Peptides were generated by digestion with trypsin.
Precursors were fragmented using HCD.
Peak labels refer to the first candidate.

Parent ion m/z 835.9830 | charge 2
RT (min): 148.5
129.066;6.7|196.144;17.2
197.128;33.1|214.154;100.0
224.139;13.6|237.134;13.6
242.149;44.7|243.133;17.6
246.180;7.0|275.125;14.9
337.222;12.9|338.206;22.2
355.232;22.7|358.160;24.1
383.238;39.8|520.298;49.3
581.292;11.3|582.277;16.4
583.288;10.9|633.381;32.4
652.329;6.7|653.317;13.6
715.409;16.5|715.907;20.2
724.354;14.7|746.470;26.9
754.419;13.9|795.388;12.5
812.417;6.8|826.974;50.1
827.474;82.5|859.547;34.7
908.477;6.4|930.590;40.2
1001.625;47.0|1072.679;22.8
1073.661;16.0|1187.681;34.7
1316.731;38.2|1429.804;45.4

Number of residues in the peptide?
The peptide has 15 residues.

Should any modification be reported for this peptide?
No, none to report.

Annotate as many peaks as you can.
* 214.154 = a2
* 224.139 = b2-H2O
* 237.134 = int HV
* 242.149 = b2
* 243.133 = int LE
* 246.180 = y2
* 275.125 = int HH
* 337.222 = b3-H2O
* 338.206 = b3-NH3
* 355.232 = b3
* 358.160 = int LED
* 383.238 = y3
* 520.298 = y4
* 581.292 = b5-H2O
* 582.277 = b5-NH3
* 633.381 = y5
* 652.329 = b6-H2O
* 653.317 = b6-NH3
* 715.409 = y13 2+
* 715.907 = y13 2+ M+1
* 724.354 = b7-NH3
* 746.470 = y6
* 754.419 = b14-NH3 2+
* 795.388 = b8-NH3
* 812.417 = b8
* 826.974 = prec-H2O 2+
* 827.474 = prec-NH3 2+
* 859.547 = y7
* 908.477 = b9-NH3
* 930.590 = y8
* 1001.625 = y9
* 1187.681 = y11
* 1316.731 = y12
* 1429.804 = y13

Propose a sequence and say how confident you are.
QILEDAAALIIHHVK
Assignment confidence: high, 99%

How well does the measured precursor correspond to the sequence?
By calculation the m/z is 835.9830, which means an error of -0.1 ppm.

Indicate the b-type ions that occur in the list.
b2, b3 and b8.

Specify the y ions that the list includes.
y2, y3, y4, y5, y6, y7, y8, y9, y11, y12 and y13.